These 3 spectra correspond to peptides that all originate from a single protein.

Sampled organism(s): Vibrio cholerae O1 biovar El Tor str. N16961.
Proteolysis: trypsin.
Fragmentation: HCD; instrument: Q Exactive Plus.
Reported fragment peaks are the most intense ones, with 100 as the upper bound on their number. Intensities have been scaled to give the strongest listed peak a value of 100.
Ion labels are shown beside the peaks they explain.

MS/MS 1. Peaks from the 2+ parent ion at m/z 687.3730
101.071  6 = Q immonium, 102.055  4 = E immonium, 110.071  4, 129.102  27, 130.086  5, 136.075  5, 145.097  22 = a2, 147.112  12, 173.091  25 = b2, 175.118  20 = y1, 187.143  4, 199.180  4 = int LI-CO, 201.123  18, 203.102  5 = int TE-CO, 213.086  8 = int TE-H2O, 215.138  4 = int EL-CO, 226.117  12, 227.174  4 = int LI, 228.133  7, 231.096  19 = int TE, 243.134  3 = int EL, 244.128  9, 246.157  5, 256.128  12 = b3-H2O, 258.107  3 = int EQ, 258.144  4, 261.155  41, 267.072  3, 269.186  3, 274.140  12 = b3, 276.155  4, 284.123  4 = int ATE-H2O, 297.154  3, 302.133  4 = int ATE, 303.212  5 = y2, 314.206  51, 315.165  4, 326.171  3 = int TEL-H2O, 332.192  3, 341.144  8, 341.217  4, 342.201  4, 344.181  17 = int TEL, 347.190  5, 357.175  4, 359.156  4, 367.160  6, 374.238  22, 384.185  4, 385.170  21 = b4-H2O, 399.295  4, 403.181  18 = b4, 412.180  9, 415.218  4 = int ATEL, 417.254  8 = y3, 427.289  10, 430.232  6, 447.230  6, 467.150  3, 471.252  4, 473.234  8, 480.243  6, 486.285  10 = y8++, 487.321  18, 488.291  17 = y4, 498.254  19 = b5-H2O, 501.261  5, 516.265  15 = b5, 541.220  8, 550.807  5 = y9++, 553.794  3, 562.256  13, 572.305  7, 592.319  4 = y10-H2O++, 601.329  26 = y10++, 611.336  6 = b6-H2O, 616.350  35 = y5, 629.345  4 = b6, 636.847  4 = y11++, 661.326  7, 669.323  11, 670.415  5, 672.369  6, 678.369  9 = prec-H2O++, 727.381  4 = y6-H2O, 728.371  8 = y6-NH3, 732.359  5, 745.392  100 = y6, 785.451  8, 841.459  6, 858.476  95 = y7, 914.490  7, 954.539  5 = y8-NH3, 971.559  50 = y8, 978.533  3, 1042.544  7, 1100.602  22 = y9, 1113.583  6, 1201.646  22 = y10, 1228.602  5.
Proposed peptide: TATELIEQANKR
Match confidence: confident
Other contenders: none

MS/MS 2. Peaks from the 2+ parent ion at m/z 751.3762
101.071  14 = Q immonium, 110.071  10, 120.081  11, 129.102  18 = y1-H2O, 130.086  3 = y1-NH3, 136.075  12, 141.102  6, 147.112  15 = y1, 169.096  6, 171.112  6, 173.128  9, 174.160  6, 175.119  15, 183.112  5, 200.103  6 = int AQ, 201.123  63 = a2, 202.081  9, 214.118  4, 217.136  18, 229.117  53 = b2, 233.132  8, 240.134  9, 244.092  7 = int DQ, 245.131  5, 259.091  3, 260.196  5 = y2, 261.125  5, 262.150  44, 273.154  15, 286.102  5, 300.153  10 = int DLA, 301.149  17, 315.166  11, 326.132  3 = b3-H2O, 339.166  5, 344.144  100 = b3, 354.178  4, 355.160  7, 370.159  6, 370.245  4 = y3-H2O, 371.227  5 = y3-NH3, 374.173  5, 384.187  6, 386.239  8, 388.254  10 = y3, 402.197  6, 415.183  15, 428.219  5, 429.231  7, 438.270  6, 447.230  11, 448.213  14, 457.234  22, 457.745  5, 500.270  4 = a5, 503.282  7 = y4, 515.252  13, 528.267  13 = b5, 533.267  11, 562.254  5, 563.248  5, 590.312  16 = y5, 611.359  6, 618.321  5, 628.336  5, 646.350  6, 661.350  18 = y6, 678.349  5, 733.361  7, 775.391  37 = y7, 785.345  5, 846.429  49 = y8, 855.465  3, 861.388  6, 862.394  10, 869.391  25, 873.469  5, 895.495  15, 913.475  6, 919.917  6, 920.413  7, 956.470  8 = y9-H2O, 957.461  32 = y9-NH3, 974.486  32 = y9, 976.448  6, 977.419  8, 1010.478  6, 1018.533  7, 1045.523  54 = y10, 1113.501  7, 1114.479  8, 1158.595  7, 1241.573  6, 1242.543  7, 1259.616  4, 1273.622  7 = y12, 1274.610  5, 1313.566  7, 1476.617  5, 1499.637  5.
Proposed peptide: DLDLAQANASDQLK
Match confidence: confident
Other contenders: none

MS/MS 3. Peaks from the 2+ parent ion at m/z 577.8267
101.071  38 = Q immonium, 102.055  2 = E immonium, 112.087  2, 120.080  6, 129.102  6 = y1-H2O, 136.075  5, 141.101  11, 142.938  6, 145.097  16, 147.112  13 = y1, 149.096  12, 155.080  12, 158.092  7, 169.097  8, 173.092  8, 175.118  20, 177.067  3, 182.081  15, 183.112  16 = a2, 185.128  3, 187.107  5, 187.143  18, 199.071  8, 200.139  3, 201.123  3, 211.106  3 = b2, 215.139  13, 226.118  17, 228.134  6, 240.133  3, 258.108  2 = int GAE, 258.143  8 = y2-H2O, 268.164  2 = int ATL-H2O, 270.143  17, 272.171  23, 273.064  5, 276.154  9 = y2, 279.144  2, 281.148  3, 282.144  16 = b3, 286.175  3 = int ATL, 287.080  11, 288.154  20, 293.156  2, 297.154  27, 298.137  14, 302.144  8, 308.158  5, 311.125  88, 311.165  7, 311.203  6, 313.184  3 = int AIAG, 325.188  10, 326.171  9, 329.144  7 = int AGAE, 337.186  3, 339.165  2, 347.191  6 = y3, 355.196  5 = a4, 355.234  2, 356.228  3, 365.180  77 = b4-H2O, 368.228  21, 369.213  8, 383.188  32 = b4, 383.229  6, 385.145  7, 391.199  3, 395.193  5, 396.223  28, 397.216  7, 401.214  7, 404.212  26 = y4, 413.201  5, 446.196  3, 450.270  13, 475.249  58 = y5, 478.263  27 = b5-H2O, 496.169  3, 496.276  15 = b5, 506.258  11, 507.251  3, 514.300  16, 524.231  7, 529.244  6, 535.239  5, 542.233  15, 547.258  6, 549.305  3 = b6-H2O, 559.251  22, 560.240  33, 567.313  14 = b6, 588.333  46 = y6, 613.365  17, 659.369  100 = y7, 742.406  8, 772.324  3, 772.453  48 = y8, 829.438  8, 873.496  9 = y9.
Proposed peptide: [-17.0265]-QVATLAIAGAEK
Match confidence: confident
Other contenders: none

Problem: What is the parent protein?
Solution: ATP synthase subunit b (atpF, Q9KNH1).

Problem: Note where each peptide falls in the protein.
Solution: DLDLAQANASDQLK (53-66), TATELIEQANKR (71-82), QVATLAIAGAEK (123-134).

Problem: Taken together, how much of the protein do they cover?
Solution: 38/156 residues (24%).